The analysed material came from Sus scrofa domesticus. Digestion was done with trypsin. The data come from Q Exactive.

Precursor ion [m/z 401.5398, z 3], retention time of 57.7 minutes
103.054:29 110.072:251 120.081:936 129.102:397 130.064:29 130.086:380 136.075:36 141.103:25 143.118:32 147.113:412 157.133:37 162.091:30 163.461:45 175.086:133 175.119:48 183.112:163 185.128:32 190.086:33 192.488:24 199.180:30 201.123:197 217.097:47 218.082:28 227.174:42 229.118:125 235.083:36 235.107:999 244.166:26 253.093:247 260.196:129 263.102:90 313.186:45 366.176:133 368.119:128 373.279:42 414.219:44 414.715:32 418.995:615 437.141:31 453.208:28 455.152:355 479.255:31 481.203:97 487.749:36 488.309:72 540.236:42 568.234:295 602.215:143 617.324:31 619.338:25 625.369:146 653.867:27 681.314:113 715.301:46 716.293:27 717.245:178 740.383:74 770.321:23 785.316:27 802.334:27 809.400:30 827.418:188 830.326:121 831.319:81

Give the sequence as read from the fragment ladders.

In neutral form, the 3+ precursor at m/z 401.5398 has a mass of 1201.598 Da.

Starting from water plus a proton (19.018), the y series reads from the C-terminus:
y1 147.113: +128.095 = K
y2 260.196: +113.083 = L/I
y3 373.279: +113.083 = L/I
y4 488.309: +115.030 = D
y5 625.369: +137.060 = H
y6 740.383: +115.014 = D
y7 827.418: +87.035 = S
Last y -> MH+ (whole peptide): 375.19 = a gap (residues unknown)

b ions read from the N-terminal end; the starting point is a proton (1.007):
b2 229.118: +228.111 = a gap (could be D + L/I, or E + V, or M + P, in either order)
b? 715.301: +486.183 = a gap (residues unknown)
b? 830.326: +115.025 = D
Spacing between the final b ion and MH+ minus water: 354.27 = a gap (residues unknown)

Between the cleavages of b 229.118 and y 827.418, by the precursor mass: 147.08 = F

What the steps support is {228.111}FSDHDLLK; they leave the rest open. L stands for leucine or isoleucine, which have the same mass.

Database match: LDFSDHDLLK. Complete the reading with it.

Gap 228.111 -> LD (228.111)
Peptide mass: 1201.598 Da (calculated).

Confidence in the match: very strong
Ion assignments:
ion	m/z
immonium H	110.072
immonium F	120.081
y1-H2O	129.102
y1-NH3	130.086
y1	147.113
a2	201.123
b2	229.118
y2	260.196
y5 2+	313.186
internal HDL	366.176
internal DHD	368.119
y3	373.279
y7 2+	414.219
internal SDHD	455.152
internal DHDL	481.203
y8 2+	487.749
y4	488.309
y5	625.369
b6	715.301
y6	740.383
a7	802.334
y7-H2O	809.400
y7	827.418
b7	830.326